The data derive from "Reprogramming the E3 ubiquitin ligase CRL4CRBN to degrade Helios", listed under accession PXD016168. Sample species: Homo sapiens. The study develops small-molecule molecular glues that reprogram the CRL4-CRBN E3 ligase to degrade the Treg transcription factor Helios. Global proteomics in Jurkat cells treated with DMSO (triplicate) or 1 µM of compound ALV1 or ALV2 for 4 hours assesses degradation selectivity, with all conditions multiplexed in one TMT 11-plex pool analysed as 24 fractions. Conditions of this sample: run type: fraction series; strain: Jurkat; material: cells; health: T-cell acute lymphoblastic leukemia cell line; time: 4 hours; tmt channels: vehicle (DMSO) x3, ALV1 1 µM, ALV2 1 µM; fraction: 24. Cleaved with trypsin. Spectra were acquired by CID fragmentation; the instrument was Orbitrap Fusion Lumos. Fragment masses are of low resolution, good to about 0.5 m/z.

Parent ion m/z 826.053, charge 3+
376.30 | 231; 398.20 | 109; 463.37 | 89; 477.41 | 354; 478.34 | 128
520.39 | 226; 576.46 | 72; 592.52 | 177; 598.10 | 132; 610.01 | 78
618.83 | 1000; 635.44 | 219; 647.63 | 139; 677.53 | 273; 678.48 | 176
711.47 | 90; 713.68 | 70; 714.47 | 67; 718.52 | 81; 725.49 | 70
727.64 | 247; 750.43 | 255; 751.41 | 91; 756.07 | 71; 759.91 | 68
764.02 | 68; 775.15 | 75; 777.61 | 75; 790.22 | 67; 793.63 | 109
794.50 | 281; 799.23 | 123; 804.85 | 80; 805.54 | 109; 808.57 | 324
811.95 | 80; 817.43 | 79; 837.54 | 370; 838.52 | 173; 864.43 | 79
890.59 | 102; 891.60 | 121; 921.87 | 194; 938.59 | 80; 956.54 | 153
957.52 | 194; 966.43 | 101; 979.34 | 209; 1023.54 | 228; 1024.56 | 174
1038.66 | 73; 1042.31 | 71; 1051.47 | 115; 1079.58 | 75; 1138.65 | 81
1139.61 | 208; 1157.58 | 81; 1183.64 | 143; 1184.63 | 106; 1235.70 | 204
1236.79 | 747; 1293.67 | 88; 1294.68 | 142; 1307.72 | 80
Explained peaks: y6 (837.54); y5 (750.43); b13++ (727.64); y1 (376.30); y7 (1023.54); y3 (520.39); y4 (635.44); y8++ (592.52); y7 iso1 (1024.56); y6 iso1 (838.52); y8 (1183.64); b12++ (647.63); b11++ (598.10); y12++ (805.54); y8 iso1 (1184.63); b9 (966.43); y5 iso1 (751.41); y2 (463.37); b12 (1293.67); b13-H2O++ (718.52); b10 (1079.58); y11++ (756.07); y18+++ (759.91)
Proposed peptide: AQQM[+15.9949]HTGPVLDVC[+57.0215]WSDDGSK[+229.1629] (almost certain)
Modifications: oxidation on M4, carbamidomethylation on C13 and a TMT 6/10/11-plex tag on K20 | Formula: C101[13C]4H163N28[15N]O36S2 | Monoisotopic mass: 2475.1361 Da | Matched intensity: 35% | Bond coverage: 13 of 19 | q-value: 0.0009 | Source protein: mRNA export factor RAE1 (RAE1, P78406) | Residues: 81-100 | Species: Homo sapiens | Neutral mass: 2475.137 Da | Order not fixed by the main ion series: A1-Q2, Q3-P8